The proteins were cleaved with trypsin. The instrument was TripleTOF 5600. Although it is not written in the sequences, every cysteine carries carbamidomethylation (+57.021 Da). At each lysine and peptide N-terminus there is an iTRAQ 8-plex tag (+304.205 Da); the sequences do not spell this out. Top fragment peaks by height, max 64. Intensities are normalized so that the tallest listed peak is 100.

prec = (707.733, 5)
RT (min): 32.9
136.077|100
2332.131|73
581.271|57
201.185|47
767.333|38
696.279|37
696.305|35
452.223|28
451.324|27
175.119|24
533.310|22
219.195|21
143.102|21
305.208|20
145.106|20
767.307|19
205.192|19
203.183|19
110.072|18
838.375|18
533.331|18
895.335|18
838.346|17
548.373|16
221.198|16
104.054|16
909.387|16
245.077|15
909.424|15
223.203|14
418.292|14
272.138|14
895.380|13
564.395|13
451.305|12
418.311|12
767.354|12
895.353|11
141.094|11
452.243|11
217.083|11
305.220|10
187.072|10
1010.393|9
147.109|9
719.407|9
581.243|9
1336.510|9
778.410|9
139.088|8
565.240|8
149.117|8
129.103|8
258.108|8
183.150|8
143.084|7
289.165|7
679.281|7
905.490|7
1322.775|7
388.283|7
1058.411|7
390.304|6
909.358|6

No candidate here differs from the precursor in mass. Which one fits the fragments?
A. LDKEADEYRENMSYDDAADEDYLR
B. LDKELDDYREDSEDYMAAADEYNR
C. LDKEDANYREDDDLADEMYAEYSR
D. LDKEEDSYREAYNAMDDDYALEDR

Best fit: B

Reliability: near certain
Labelled peaks: 175.119 y1, 289.165 y2, 452.223 y3, 581.271 y4, 696.305 y5, 767.333 y6, 838.375 y7, 909.424 y8, 418.292 b1, 533.331 b2, 1322.775 b6, 719.407 b7^2+, 2332.131 b14, 272.138 y2-NH3, 679.281 y5-NH3, 390.304 a1, 187.072 int(AD), 217.083 int(SE), 245.077 int(ED), 258.108 int(AAD), 104.054 Imm-M, 136.077 Imm-Y